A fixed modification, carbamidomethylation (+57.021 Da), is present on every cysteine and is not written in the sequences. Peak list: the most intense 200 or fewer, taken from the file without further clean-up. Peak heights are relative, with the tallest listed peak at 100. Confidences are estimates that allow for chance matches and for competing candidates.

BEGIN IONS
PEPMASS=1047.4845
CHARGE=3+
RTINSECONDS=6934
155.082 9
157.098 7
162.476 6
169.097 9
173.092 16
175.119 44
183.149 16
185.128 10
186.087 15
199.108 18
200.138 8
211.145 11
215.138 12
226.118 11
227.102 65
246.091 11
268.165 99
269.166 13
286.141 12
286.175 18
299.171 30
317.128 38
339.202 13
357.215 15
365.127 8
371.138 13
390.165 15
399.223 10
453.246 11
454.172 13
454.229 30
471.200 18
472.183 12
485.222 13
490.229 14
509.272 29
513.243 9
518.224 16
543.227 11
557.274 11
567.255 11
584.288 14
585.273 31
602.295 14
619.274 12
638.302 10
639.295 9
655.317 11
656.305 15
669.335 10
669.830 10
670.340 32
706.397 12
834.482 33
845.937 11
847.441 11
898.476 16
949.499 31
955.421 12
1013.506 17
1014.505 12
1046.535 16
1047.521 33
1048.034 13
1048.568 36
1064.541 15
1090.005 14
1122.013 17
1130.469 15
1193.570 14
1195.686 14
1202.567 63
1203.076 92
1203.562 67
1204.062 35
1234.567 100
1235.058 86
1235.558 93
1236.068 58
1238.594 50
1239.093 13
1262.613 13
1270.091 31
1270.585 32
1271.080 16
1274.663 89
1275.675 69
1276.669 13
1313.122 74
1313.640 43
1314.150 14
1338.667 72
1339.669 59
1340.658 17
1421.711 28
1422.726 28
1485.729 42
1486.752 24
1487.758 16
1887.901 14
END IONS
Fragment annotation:
155.082: b2-H2O
173.092: b2
175.119: y1
268.165: b3-H2O
269.166: b3-H2O M+1
286.175: b3
299.171: IAN internal
317.128: ANM internal
339.202: b4-H2O
357.215: b4
365.127: CGF internal
390.165: PEY internal
453.246: b5-H2O
454.229: b5-NH3
485.222: y3
518.224: PEYGA internal
584.288: b6-H2O
585.273: b6-NH3
602.295: b6
619.274: PEYGAT internal
655.317: b7-H2O
656.305: b7-NH3
669.335: y5
670.340: PIDDKT internal
834.482: y7-CH4SO
898.476: y7
1013.506: y8
1014.505: y8 M+1
1064.541: y9-CH4SO
1202.567: y21-CH4SO 2+
1203.076: y21-CH4SO 2+ M+1
1234.567: y21 2+
1235.058: y21 2+ M+1
1235.558: y21 2+ M+2
1236.068: y21 2+ M+3
1270.091: y22 2+
1270.585: y22 2+ M+1
1271.080: y22 2+ M+2
1274.663: y11-CH4SO
1275.675: y11-CH4SO M+1
1276.669: y11-CH4SO M+2
1338.667: y11
1339.669: y11 M+1
1485.729: y12
First choice: ATIANMAPEYGATCGFFPIDDKTLAYM[+15.9949]R
Posterior probability: 0.90
Could also be: none
Modified residues: oxidation on M27; Formula: C139H210N34O43S3; Monoisotopic mass: 3139.4453 Da; Precursor error: -4.3 ppm; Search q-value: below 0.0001; Protein's organism: Ruegeria pomeroyi; Stretches of unproven order: A1-T2, N5-M6, P8-F16, P18-D20, K22-T23, L24-A25, Y26-M27

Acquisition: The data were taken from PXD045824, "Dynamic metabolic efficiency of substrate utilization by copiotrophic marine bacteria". The study covers Alteromonas macleodii and Ruegeria pomeroyi DSS-3. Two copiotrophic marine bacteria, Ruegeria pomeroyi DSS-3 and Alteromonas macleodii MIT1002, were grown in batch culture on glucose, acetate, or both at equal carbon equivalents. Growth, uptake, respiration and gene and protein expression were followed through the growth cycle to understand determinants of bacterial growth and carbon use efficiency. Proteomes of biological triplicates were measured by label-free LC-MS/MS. The sample: strain: DSS-3; material: cells; medium: acetate. Enzymatic digestion was performed using trypsin. Instrument | Orbitrap Fusion.